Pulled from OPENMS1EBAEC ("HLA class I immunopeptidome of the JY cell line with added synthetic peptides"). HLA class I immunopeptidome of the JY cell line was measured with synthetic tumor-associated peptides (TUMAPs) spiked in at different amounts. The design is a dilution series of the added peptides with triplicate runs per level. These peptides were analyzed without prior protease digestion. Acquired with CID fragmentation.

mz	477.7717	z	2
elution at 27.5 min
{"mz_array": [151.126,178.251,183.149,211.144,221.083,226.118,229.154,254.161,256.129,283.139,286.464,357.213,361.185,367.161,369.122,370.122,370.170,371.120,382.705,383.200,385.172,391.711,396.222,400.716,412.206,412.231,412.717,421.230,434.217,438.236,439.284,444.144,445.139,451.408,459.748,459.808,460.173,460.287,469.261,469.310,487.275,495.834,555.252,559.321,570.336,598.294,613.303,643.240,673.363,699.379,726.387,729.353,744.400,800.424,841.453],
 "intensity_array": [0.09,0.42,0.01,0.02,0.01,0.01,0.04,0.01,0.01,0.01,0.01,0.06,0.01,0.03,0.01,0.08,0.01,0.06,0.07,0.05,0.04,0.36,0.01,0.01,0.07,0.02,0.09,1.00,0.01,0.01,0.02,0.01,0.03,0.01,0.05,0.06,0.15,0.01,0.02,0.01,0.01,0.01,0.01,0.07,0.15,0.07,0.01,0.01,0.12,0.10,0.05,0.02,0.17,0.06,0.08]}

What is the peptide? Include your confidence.
IPANSSRPL - 0.99

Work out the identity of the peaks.
y8^2+: 421.23
y7: 744.40
y6: 673.36
y8-17^2+: 412.72
y8: 841.45
y5: 559.32
b7: 726.39
y2: 229.15
b8^2+: 412.23
precursor-17^2+: 469.26
b2: 211.14
internal PANSSR: 613.30
internal PAN: 283.14
a2: 183.15
b4: 396.22
internal RP: 254.16
internal PANS: 370.17
Apparently also in the isolation window: GPTEGRPQL [z=2] - b3 256.13, y3 357.21, b4 385.17, y5 570.34, b6 598.29, y6 699.38, y7 800.42